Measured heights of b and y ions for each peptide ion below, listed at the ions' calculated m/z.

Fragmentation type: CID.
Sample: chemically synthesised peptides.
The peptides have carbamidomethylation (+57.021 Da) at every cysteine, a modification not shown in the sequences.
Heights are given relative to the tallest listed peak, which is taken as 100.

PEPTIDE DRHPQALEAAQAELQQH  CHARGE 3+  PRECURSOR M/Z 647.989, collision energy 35
205.101 1 b3(2+)
263.143 1 y4(2+)
272.135 5 b2
284.135 4 y2
327.664 1 y5(2+)
363.182 2 y6(2+)
409.717 26 b7(2+)
412.194 15 y3
427.212 6 y7(2+)
462.730 3 y8(2+)
498.249 3 y9(2+)
506.247 2 b4
525.278 34 y4
562.770 3 y10(2+)
609.305 71 b11(2+)
619.312 8 y11(2+)
634.306 11 b5
654.321 36 y5
705.343 8 b6
709.345 88 b13(2+)
725.358 61 y6
765.887 100 b14(2+)
767.386 39 y14(2+)
818.427 11 b7
829.916 42 b15(2+)
853.416 25 y7
893.945 37 b16(2+)
924.453 21 y8
947.469 10 b8
995.490 14 y9
1018.506 8 b9
1089.544 9 b10
1124.533 7 y10
1217.602 1 b11
1237.617 1 y11
1288.639 1 b12
1308.654 1 y12
1417.682 1 b13
1436.713 1 y13
1658.824 1 b15

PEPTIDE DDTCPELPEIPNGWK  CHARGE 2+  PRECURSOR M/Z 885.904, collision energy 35
332.109 1 b3
333.192 1 y2
390.214 1 y3
422.222 1 y7(2+)
470.748 1 y8(2+)
492.139 7 b4
504.257 1 y4
527.290 1 y9(2+)
589.192 1 b5
601.309 51 y5
640.338 6 y11(2+)
714.393 5 y6
718.235 7 b6
720.353 13 y12(2+)
770.877 4 y13(2+)
831.319 68 b7
843.436 1 y7
928.372 1 b8
940.489 100 y8
1053.573 11 y9
1057.414 3 b9
1170.498 36 b10
1182.615 2 y10
1279.668 44 y11
1381.594 1 b12
1438.615 1 b13
1439.699 1 y12
1540.746 1 y13
1624.695 3 b14

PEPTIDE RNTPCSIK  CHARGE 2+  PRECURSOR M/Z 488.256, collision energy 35
147.113 18 y1
235.130 4 b4(2+)
254.133 2 y4(2+)
260.197 12 y2
271.151 8 b2
302.660 1 y5(2+)
315.145 3 b5(2+)
347.229 17 y3
353.184 3 y6(2+)
358.661 6 b6(2+)
372.199 23 b3
410.205 16 y7(2+)
415.203 7 b7(2+)
469.252 20 b4
507.260 9 y4
604.312 18 y5
629.282 32 b5
705.360 6 y6
716.314 74 b6
819.403 9 y7
829.398 100 b7

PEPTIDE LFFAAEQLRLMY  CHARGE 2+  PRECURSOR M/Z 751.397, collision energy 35
261.160 3 b2
313.122 10 y2
408.228 4 b3
412.228 1 y6(2+)
426.206 9 y3
476.750 1 y7(2+)
479.265 3 b4
512.268 1 y8(2+)
538.798 56 b9(2+)
550.302 5 b5
582.307 36 y4
595.340 86 b10(2+)
621.321 8 y10(2+)
660.860 100 b11(2+)
679.345 6 b6
694.855 2 y11(2+)
695.391 15 y5
807.404 9 b7
823.449 9 y6
920.488 23 b8
952.492 13 y7
1023.529 10 y8
1076.589 53 b9
1094.566 7 y9
1189.673 72 b10
1241.635 6 y10
1320.713 9 b11
1388.703 1 y11